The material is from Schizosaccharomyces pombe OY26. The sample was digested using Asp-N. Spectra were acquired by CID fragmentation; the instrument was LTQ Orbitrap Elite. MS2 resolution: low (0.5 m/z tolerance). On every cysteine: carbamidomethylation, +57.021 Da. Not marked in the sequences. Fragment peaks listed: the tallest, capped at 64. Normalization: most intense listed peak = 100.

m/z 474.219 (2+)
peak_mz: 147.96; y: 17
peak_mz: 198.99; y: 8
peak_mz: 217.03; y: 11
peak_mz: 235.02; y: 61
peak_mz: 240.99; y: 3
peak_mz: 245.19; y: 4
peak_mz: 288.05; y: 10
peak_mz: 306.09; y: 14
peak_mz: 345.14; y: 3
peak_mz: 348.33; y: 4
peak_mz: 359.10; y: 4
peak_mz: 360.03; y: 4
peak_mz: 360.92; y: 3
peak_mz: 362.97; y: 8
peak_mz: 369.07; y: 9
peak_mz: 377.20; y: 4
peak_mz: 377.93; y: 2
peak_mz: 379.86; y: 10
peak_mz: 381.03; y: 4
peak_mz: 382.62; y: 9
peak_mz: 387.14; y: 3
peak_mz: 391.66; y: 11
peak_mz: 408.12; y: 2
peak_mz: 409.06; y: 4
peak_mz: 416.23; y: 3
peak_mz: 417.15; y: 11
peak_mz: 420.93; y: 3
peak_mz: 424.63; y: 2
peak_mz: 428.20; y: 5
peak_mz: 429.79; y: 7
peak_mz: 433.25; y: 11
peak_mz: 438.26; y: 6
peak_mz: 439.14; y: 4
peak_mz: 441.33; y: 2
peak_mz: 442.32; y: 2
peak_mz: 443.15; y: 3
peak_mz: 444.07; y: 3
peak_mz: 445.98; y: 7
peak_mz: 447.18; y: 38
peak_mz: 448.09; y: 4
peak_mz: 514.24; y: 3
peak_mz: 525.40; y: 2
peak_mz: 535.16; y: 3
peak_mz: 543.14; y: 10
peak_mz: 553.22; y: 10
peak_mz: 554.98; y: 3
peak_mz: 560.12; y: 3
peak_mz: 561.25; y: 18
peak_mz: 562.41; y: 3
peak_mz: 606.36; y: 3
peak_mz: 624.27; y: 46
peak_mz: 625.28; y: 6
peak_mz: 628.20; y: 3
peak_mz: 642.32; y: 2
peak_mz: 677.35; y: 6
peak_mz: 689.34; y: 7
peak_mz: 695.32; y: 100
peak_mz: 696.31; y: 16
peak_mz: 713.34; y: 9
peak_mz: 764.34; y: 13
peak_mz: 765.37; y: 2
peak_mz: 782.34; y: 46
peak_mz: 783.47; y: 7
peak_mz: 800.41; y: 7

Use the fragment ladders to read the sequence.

Precursor neutral mass is 946.423 Da (m/z 474.219, charge state 2+).

Here is the y series, read from the C-terminus and starting from water plus a proton (19.018):
y1 147.96: +128.94 = E
y2 235.02: +87.06 = S
y3 306.09: +71.07 = A
y4 377.20: +71.11 = A
y6 561.25: +184.05 = a gap consistent with A + L/I, or P + S
y7 689.34: +128.09 = K/Q
Subtract the last y ion from the whole peptide (MH+): 258.09 = perhaps E + E

The b series goes from the N-terminus, and its starting value is a proton (1.007):
b? 387.14: +386.13 = residues not identified by this step
b? 642.32: +255.18 = a gap consistent with R + V
b? 713.34: +71.02 = A
Taking water and the last b ion from MH+ leaves 216.08 = a gap consistent with D + T, or E + S

So far the sequence reads [gap 258.09](K/Q)[gap 184.05]AASE, with masses in place of the unread parts.

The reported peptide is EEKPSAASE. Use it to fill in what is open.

258.09: EE, 258.085 by calculation
184.05: PS, 184.085 by calculation
Whole peptide: calculated 946.424 Da, measured 946.423.

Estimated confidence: 99%
Assigned peaks:
147.96: y1+
217.03: y2-H2O+
235.02: y2+
240.99: b2-H2O+
288.05: y3-H2O+
306.09: y3+
369.07: b3-H2O+
377.20: y4+
387.14: b3+
553.22: b5-H2O+
561.25: y6+
562.41: y6+ 13C
624.27: b6-H2O+
642.32: b6+
689.34: y7+
695.32: b7-H2O+
713.34: b7+
782.34: b8-H2O+